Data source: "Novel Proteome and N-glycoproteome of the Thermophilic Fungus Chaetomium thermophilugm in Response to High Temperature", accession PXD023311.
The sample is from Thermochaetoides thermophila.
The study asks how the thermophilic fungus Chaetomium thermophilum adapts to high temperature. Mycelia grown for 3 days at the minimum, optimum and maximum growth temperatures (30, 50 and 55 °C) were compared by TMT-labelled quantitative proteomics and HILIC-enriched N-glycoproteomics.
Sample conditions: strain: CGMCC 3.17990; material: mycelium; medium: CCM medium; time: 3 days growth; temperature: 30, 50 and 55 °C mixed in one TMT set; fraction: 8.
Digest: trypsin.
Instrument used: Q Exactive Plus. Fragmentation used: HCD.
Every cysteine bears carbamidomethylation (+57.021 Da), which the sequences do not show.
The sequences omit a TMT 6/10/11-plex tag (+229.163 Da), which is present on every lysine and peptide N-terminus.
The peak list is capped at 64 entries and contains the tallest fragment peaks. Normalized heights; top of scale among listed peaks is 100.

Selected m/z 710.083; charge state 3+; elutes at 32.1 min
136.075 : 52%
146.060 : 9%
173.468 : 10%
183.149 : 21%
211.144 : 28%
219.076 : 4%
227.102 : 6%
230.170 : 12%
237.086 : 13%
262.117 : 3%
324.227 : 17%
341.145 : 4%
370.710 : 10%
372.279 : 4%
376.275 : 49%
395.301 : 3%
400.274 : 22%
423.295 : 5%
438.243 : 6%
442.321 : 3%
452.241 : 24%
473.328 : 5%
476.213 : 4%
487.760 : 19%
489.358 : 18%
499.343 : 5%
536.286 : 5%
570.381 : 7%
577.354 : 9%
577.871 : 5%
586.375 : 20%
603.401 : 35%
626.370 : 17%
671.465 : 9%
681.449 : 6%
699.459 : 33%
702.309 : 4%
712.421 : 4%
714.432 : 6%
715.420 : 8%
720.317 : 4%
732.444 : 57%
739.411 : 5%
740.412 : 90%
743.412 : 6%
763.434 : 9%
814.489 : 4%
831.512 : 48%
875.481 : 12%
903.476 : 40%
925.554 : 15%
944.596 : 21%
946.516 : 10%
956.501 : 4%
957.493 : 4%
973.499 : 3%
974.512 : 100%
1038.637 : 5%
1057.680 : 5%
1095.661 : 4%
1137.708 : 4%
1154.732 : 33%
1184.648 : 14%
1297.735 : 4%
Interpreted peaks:
136.075	imm Y
183.149	LP-CO internal
211.144	LP internal
227.102	PE internal
230.170	whole tag
324.227	PLL internal
341.145	PEN internal
372.279	a2
376.275	y1
400.274	b2
423.295	PLLV internal
489.358	y2
577.871	y8^2+
586.375	y3-NH3
603.401	y3
626.370	b4
712.421	a5
714.432	y4-H2O
715.420	y4-NH3
732.444	y4
740.412	b5
814.489	y5-NH3
831.512	y5
875.481	a6
903.476	b6
944.596	y6
946.516	a7
956.501	b7-H2O
957.493	b7-NH3
974.512	b7
1057.680	y7
1137.708	y8-NH3
1154.732	y8
1184.648	b9
1297.735	b10
Best match: GLPENYAPLLVENIK
Match confidence: 0.99
Mods: only the fixed ones | Molecular formula: C93[13C]8H164N20[15N]2O27 | Intensity explained: 76% | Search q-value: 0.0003 | From protein: Probable electron transfer flavoprotein subunit alpha (CTHT_0034170, G0S648)